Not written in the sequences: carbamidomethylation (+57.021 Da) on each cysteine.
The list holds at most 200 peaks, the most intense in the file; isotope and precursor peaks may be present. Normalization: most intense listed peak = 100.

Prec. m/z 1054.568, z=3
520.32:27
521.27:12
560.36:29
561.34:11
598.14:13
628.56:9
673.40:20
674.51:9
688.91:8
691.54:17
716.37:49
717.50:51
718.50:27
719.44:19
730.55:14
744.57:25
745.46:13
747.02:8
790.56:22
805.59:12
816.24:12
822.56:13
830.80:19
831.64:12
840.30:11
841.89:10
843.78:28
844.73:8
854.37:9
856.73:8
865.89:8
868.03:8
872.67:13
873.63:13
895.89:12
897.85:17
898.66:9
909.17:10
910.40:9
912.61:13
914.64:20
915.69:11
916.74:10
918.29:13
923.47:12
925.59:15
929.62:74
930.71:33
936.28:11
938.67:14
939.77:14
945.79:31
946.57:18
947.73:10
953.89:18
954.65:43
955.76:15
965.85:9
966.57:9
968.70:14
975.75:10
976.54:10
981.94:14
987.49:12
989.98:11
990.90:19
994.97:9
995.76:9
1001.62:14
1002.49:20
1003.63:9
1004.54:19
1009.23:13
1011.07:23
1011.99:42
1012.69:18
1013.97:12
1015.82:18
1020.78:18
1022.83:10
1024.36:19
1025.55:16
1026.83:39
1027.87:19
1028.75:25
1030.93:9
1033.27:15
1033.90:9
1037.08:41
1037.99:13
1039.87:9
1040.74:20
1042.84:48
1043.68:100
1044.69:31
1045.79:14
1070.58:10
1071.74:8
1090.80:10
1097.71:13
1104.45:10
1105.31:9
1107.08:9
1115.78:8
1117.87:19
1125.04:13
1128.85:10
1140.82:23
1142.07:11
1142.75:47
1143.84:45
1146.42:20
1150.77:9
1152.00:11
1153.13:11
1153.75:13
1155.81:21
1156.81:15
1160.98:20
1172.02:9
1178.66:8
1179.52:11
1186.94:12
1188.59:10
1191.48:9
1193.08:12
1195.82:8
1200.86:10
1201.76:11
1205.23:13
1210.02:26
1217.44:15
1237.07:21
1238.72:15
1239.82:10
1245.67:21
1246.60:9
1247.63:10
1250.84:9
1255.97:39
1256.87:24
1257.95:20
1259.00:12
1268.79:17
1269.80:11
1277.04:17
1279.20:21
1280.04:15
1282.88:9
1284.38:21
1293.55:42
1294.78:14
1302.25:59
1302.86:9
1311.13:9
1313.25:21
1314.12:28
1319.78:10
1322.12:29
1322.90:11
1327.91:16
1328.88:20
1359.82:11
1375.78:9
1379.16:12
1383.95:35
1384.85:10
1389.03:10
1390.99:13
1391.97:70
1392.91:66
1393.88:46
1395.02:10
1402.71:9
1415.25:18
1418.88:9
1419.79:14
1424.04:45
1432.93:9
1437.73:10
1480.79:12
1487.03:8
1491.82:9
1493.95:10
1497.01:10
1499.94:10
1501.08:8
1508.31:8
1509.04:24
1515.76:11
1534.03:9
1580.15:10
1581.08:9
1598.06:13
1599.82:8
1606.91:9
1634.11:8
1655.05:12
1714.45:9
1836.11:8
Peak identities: 560.36 y5, 744.57 y7 +AI, 929.62 y9 +GQ, 1043.68 y10 +N, 1142.75 y11 +V, 1255.97 y12 +L, 1418.88 y13 +Y, 918.29 y17^2, 520.32 b4, 730.55 b6 +PI, 914.64 b8 +IA, 1042.84 b9 +Q, 1155.81 b10 +L, 1327.91 b12 +TA, 912.61 y9-17, 872.67 y8 or b16^2, 521.27 b4 iso1, 561.34 y5 iso1, 745.46 y7 iso1, 915.69 b8 iso1, 930.71 y9 iso1, 1044.69 y10 iso1, 1156.81 b10 iso1
First choice: KYDIPIIAQLTASNTNYLVNGQAINEGLK
Confidence: confident, 99%
PTMs: none
Molecular formula: C141H229N37O45
Calculated mass: 3160.6768 Da
Explained intensity: 18%
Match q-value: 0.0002
Protein's organism: Staphylococcus aureus
Measured neutral mass: 3160.682 Da
Residues whose order the peaks leave open: K1-I4, P5-I6, I7-A8, T11-A12, S13-N16, G21-Q22, A23-I24, N25-K29

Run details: The material is from Staphylococcus aureus subsp. aureus str. Newman. Recorded for this sample: strain: Newman; material: cells; medium: chemically defined medium without methionine; treatment: methionine addition after methionine deprivation; dose: 10 mM methionine; time: 60 min after methionine addition; method: Orbitrap Elite, label-free. Proteolytic enzyme: trypsin. Ion dissociation was performed by CID. Low-resolution MS/MS; allow 0.5 m/z on fragment masses.